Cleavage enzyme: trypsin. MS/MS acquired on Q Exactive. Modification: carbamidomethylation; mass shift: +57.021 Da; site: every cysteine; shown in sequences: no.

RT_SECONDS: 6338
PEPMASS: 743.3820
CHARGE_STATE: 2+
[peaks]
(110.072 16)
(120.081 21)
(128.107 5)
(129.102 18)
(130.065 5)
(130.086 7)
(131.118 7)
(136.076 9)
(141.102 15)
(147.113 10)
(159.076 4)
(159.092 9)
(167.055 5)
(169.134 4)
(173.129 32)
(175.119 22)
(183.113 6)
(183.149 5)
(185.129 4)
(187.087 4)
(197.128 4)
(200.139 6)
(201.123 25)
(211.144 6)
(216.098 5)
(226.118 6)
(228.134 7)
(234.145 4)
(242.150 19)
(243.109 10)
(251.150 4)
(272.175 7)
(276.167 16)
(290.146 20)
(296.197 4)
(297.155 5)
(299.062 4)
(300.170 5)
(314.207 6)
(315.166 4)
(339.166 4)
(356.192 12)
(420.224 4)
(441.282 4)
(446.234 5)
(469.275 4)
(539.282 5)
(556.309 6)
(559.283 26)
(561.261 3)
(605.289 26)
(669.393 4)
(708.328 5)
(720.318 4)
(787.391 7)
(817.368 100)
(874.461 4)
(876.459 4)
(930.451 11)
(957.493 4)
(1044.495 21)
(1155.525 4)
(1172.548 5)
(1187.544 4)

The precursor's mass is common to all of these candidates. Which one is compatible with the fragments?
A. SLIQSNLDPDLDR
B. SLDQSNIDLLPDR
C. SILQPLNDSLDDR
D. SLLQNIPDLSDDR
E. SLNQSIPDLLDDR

Best fit: D
Tally of matched b and y ions: 6 for A, 3 for B, 8 for C, 12 for D and 4 for E.

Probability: 99%
Annotated peaks: 173.129 -> a2 | 175.119 -> y1 | 183.113 -> b2-H2O | 183.149 -> internal IP-CO | 200.139 -> internal NI-CO | 201.123 -> b2 | 211.144 -> internal IP | 228.134 -> internal NI | 242.150 -> internal LQ | 243.109 -> internal QN | 290.146 -> y2 | 296.197 -> b3-H2O | 314.207 -> b3 | 356.192 -> internal LQN | 469.275 -> internal LLQN | 539.282 -> b5-NH3 | 556.309 -> b5 | 605.289 -> y5 | 669.393 -> b6 | 720.318 -> y6 | 817.368 -> y7 | 930.451 -> y8 | 1044.495 -> y9 | 1155.525 -> y10-NH3 | 1172.548 -> y10